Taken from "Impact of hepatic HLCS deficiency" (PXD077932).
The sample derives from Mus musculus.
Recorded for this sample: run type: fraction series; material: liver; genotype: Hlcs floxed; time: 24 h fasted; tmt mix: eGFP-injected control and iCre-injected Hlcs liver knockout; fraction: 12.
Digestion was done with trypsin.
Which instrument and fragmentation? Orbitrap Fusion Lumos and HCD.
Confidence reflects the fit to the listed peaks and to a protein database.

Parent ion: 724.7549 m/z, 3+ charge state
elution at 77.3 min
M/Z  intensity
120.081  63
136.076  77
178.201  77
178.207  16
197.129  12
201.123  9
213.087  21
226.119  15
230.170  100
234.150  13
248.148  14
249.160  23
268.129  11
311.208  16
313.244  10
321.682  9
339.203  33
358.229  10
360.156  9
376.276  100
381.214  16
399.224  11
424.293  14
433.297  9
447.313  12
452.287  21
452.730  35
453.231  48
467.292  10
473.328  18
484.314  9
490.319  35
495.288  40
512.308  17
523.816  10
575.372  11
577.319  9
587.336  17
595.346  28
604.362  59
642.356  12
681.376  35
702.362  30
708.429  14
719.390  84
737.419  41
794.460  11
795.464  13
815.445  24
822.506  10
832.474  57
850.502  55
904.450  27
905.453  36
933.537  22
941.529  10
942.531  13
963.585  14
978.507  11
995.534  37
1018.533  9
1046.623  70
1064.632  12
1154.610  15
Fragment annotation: {"136.076": "imm Y", "201.123": "SL internal", "226.119": "PAG internal", "230.170": "cleaved tag", "311.208": "a4", "339.203": "b4", "376.276": "y1", "399.224": "LPTS internal", "424.293": "a5", "452.287": "b5", "490.319": "y2", "512.308": "PTSLL internal", "587.336": "y3-NH3", "604.362": "y3", "702.362": "y4-NH3", "719.390": "y4", "737.419": "b8", "815.445": "y5-NH3", "822.506": "a9", "832.474": "y5", "850.502": "b9", "963.585": "b10", "978.507": "y6-NH3", "995.534": "y6", "1046.623": "b11-H2O", "1064.632": "b11"}
Suggested sequence: LPAGLPTSLLTLYLDNNK[TMT6plex]
Confidence: 99%
Formula: C97[13C]4H167N22[15N]O29 | Error: +1.1 ppm | Cleavages seen: 12 of 17 | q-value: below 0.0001 | Protein match: Lumican (Lum, P51885) | Residues: 199-216 | Taxon: Mus musculus